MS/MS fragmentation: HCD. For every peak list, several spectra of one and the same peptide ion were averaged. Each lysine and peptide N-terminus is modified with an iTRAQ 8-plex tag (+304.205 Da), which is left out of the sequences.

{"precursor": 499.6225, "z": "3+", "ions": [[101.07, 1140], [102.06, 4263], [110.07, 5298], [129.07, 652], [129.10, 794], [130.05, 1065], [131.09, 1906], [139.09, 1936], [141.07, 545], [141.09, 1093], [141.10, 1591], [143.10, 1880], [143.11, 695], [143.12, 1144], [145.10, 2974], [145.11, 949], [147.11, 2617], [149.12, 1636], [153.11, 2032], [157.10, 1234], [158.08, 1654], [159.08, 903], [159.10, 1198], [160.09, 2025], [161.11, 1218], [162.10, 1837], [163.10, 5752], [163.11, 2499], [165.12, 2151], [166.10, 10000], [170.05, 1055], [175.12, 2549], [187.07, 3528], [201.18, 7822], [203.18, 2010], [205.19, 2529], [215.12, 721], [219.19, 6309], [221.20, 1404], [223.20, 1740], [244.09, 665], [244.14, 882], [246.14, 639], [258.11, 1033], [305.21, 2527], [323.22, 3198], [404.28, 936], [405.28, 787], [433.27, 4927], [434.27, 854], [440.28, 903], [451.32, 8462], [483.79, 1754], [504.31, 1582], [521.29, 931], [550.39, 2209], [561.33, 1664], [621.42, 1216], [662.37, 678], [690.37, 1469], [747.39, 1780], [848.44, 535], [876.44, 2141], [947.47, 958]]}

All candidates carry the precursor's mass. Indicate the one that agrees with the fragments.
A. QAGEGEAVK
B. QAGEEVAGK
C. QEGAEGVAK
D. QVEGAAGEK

QAGEGEAVK, listed as A. Matched b and y ions stand at 10 for A, 5 for B, 5 for C and 2 for D.

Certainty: confident, 99%
Interpreted peaks:
101.07  immonium Q
102.06  immonium E
305.21  intact tag
405.28  a1
433.27  b1
434.27  b1 isotope
451.32  y1
504.31  b2
550.39  y2
561.33  b3
621.42  y3
662.37  a4
690.37  b4
747.39  b5
848.44  a6
876.44  b6
947.47  b7